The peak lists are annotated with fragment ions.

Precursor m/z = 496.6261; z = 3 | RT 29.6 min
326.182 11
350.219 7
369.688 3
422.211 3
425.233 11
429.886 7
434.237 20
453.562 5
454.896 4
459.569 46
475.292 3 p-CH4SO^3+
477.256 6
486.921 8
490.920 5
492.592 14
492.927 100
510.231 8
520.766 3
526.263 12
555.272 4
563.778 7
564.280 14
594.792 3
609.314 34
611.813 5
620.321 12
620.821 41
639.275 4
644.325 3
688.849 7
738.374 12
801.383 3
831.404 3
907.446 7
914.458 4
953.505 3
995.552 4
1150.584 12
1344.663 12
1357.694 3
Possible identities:
1. M[+15.9949]LKGENLGKAIVKA (0.50)
2. IFRQLPESSLVKA (0.10)
3. something else (0.40)
Neutral mass: 1486.856 Da

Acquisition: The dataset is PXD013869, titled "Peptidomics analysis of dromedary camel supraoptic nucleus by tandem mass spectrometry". The analysed material came from Camelus dromedarius. Recorded for this sample: run type: fraction series; material: supraoptic nucleus; setting: winter; extract: aqueous 2,5-dihydroxybenzoic acid extract, C18 HPLC fraction. Was there a digestion step? No, the peptides were measured without protease treatment. Instrument of acquisition: impact HD.